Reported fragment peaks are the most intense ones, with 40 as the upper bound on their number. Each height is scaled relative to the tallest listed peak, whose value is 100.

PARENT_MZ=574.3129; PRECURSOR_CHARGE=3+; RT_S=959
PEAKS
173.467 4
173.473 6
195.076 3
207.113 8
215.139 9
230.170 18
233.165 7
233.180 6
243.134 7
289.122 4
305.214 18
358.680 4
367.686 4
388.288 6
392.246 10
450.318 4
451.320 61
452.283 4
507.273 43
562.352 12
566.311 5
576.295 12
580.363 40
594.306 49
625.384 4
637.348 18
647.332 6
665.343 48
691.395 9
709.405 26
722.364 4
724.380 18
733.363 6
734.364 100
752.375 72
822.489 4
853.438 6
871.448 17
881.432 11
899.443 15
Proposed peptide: [+304.2054]-SDSASFLEEK[+304.2054]
Reliability: near certain
Modifications: an iTRAQ 8-plex tag on the N-terminus and an iTRAQ 8-plex tag on K10; Elemental formula: C61[13C]14H121N17[15N]2O26; Precursor mass error: +1.6 ppm; Share of listed intensity explained: 86%; Cleavages seen: 9 of 9; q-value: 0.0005; Neutral mass: 1719.917 Da; Residues whose order the peaks leave open: none
Peak labels: 734.364 b5-H2O; 752.375 b5; 451.320 y1; 594.306 b3; 665.343 b4; 507.273 b2; 580.363 y2; 709.405 y3; 637.348 a4; 724.380 a5; 305.214 tag ion; 871.448 a6; 899.443 b6; 562.352 y2-H2O; 576.295 b3-H2O; 881.432 b6-H2O; 392.246 b1; 215.139 int. LE-CO; 691.395 y3-H2O; 243.134 int. LE; 647.332 b4-H2O; 566.311 a3; 822.489 y4

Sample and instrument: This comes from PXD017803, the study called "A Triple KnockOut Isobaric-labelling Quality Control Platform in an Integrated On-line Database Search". Biological source: Saccharomyces cerevisiae. The study presents a quality control platform for isobaric-tag (TMTpro) quantification built on a Triple Knock-Out yeast digest standard, in which knockout channels reveal ratio compression from ion interference. Labelled standard digests are acquired with different acquisition methods to compare interference and instrument performance. Enzyme: trypsin. Fragmentation = HCD.